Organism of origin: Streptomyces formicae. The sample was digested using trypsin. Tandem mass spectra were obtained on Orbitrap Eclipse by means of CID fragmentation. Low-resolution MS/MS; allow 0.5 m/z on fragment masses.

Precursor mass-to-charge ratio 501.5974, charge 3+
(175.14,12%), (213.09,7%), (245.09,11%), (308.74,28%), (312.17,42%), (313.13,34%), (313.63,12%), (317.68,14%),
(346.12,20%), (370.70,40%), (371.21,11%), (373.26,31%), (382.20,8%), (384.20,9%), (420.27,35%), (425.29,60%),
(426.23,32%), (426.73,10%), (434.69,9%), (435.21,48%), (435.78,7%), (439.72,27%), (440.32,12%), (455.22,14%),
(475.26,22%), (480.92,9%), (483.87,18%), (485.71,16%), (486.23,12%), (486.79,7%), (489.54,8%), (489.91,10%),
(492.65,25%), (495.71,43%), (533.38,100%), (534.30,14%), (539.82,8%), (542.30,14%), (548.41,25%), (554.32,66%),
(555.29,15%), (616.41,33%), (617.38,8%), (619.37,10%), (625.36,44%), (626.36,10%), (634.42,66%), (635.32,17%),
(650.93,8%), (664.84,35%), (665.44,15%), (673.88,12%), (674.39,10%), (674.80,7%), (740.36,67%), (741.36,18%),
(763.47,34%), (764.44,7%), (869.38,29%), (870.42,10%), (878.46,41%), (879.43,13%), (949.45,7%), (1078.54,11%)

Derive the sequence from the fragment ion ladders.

With a charge of 3+, the precursor at m/z 501.5974 amounts to 1501.770 Da as a neutral molecule.

Here is the y series, read from the C-terminus and starting from water plus a proton (19.018):
y1 175.14: +156.12 = R
y2 312.17: +137.03 = H
y3 425.29: +113.12 = L/I
y4 554.32: +129.03 = E
y5 625.36: +71.04 = A
y6 740.36: +115.00 = D
y7 869.38: +129.02 = E
From the end of the y ladder to the whole peptide (MH+): 633.40 = residues not identified by this step

b ladder, starting at 1.007 for a proton, read from the N-terminus:
b1 420.27: +419.26 = D with the terminal +304.21
b2 533.38: +113.11 = L/I
b3 634.42: +101.04 = T
b4 763.47: +129.05 = E
b5 878.46: +114.99 = D
b6 949.45: +70.99 = A
b7 1078.54: +129.09 = E
Interval from the last b ion to the full peptide (MH+ less H2O): 406.23 = residues not identified by this step

Answer: the peptide is [+304.2071]-DITEDAELHR, with calculated mass 1501.770 Da. The ladders do not distinguish L from I.

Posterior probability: 0.99
Peak identities: y1 at 175.14, y3^2 at 213.09, y2 at 312.17, y5^2 at 313.63, y6^2 at 370.70, b4^2 at 382.20, b1 at 420.27, y3 at 425.29, y7^2 at 435.21, b5^2 at 439.72, b6^2 at 475.26, y8^2 at 485.71, precursor-H2O^3 at 495.71, b2 at 533.38, b2 M+1 at 534.30, b7^2 at 539.82, y9^2 at 542.30, y4 at 554.32, y4 M+1 at 555.29, b3-H2O at 616.41, b3-H2O M+1 at 617.38, y5 at 625.36, y5 M+1 at 626.36, b3 at 634.42, b3 M+1 at 635.32, b9^2 at 664.84, y6 at 740.36, y6 M+1 at 741.36, b4 at 763.47, b4 M+1 at 764.44, y7 at 869.38, y7 M+1 at 870.42, b5 at 878.46, b5 M+1 at 879.43, b6 at 949.45, b7 at 1078.54